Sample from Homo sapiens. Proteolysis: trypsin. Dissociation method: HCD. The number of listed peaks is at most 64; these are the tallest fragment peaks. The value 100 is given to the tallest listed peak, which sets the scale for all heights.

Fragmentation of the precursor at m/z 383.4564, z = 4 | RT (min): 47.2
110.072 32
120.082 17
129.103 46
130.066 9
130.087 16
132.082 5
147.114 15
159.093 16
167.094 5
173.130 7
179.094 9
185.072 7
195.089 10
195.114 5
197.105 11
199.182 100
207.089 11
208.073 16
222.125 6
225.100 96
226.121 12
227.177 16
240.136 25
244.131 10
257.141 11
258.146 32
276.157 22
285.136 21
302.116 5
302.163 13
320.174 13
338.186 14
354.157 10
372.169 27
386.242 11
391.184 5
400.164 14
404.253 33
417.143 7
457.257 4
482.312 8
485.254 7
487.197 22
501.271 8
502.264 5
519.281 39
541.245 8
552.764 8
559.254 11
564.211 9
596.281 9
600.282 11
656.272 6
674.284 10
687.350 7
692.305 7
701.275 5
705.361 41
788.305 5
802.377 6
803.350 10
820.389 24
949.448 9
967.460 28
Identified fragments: 147.114 = y1, 276.157 = y2, 404.253 = y3, 519.281 = y4, 705.361 = y5, 820.389 = y6, 967.460 = y7, 552.764 = y8 2+, 596.281 = y9 2+, 227.177 = b2, 129.103 = y1-H2O, 130.087 = y1-NH3, 258.146 = y2-H2O, 386.242 = y3-H2O, 501.271 = y4-H2O, 687.350 = y5-H2O, 802.377 = y6-H2O, 949.448 = y7-H2O, 199.182 = a2, 197.105 = internal SH-CO, 207.089 = internal SH-H2O, 225.100 = internal SH, 244.131 = internal DK, 257.141 = internal HF-CO, 285.136 = internal HF, 302.116 = internal N[Deamidated]W, 320.174 = internal LSH-H2O, 338.186 = internal LSH, 354.157 = internal SHF-H2O, 372.169 = internal SHF, 400.164 = internal HFN[Deamidated], 417.143 = internal N[Deamidated]WD, 485.254 = internal LSHF, 487.197 = internal SHFN[Deamidated], 559.254 = internal WDKE, 564.211 = internal FN[Deamidated]WD, 110.072 = imm(H), 120.082 = imm(F), 159.093 = imm(W)
Best match: ILLSHFN[Deamidated]WDKEK
Probability: 99%
PTMs: deamidation on N7
Calculated mass: 1529.7878 Da
Bonds covered: 10 of 11
Source protein: E3 ubiquitin-protein ligase ARIH1 (ARIH1, Q9Y4X5)
Location: 133-144
Organism: Homo sapiens